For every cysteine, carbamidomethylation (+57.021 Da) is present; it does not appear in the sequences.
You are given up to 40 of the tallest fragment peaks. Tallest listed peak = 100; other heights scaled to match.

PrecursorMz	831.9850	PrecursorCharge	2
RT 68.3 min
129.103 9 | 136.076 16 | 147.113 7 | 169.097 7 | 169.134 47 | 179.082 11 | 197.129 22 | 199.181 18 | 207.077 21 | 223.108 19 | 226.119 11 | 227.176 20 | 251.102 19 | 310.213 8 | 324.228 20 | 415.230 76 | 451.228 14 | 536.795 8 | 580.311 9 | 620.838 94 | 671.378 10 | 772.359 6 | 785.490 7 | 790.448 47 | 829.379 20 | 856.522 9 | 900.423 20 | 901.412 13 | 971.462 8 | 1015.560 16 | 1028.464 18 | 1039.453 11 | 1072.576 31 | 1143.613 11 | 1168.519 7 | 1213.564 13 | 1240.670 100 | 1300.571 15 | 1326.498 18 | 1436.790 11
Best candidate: LLPVPAGPQPLSFQAK
Est. probability: 99%
Competing matches: nothing close
Mods: none | Formula: C79H127N19O20 | Matched intensity: 60% | Cleavages seen: 9 of 15 | Protein match: Zinc finger protein 250 (ZNF250, P15622) | Protein positions: 6-21 | Residues the ladder does not order: P8-Q9, P10-L11, S12-A15
Peak annotations: 129.10 is y1-H2O+; 147.11 is y1+; 169.10 is int. PA; 169.13 is int. PV-CO; 197.13 is int. PV; 199.18 is a2+; 226.12 is int. PQ; 227.18 is b2+; 310.21 is int. LPV; 324.23 is b3+; 451.23 is int. PAGPQ; 536.80 is y10++; 580.31 is y5+; 620.84 is y12++; 790.45 is y7+; 1015.56 is y9+; 1072.58 is y10+; 1143.61 is y11+; 1240.67 is y12+; 1436.79 is y14+

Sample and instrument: Biological source: Homo sapiens. Recorded for this sample: strain: U2OS; treatment: untreated; time: 0 h; extract: His10-SUMO-2 conjugate purification (denaturing). The proteins were cleaved with trypsin. Peptides were fragmented with HCD.